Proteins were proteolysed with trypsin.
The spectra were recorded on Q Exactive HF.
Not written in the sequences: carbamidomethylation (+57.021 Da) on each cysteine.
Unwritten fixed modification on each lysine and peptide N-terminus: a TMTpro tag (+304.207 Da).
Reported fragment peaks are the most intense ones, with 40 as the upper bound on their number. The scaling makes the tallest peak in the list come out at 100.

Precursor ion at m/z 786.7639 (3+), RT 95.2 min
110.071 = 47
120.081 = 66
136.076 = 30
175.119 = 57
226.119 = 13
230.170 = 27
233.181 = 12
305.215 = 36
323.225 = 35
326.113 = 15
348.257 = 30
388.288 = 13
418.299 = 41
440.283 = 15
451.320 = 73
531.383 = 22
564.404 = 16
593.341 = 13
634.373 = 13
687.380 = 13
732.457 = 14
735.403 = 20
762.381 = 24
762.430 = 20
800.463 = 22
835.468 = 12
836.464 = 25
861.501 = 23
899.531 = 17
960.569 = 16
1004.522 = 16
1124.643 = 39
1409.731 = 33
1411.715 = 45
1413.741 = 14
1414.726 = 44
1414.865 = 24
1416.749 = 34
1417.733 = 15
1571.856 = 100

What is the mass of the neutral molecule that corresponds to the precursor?
The neutral mass is 2357.270 Da, from (m/z − 1.00728) × 3.

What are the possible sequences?
LTDQVMQNPQVLAALQER
Estimated probability: 99%

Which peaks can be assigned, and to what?
175.119	y1
418.299	b1
1124.643	y10
305.215	intact tag
861.501	b5
800.463	y7
762.430	b4
899.531	y8
687.380	y6
634.373	b3

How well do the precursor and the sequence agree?
Error in ppm: 0.0 (calculated m/z 786.7639).

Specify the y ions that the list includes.
y1, y6, y7, y8 and y10.